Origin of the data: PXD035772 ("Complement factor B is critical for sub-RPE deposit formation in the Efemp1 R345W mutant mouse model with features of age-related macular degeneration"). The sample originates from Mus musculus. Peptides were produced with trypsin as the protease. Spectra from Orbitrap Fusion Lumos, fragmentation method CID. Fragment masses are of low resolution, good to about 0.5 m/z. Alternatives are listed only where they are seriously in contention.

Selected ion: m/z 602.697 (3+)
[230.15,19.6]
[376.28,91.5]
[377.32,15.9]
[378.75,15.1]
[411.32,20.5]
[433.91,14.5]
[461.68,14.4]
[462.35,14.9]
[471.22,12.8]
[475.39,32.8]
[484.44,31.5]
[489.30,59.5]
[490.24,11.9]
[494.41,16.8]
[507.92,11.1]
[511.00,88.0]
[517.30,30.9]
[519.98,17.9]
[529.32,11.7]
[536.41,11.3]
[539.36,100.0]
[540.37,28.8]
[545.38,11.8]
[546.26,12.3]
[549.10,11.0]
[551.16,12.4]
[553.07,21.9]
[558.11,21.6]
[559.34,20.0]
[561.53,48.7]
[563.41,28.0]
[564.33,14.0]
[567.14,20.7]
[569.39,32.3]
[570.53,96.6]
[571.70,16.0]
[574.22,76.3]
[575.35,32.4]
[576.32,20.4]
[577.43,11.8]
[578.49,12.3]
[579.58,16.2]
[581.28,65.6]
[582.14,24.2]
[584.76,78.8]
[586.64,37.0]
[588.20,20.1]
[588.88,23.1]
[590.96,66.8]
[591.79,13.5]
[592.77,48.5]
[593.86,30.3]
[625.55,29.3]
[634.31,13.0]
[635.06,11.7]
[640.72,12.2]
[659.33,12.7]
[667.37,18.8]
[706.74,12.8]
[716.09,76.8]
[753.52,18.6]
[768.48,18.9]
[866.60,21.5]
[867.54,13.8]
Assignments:
376.28	y1 +K[TMT6plex]
539.36	y2 +Y
667.37	y3 +Q
768.48	y4 +T
753.52	b5
866.60	b6 +I
433.91	b6++
484.44	b7++ +T
519.98	b8++ +A
570.53	b9++ +T
634.31	b10++ +Q
716.09	b11++ +Y
475.39	b7-H2O++
511.00	b8-H2O++
561.53	b9-H2O++
377.32	y1 M+1
540.37	y2 M+1
867.54	b6 M+1
Top hit: [TMT6plex]-LAPEIITATQYK[TMT6plex] (confidence 0.99)
Formula: C78[13C]8H142N16[15N]2O23; Cleavages seen: 7 of 11; Source protein: Inactive tyrosine-protein kinase PEAK1 (Peak1, Q69Z38); Protein positions: 1566-1577; Taxon: Mus musculus; Neutral mass: 1805.069 Da; Residues whose order the peaks leave open: L1-I5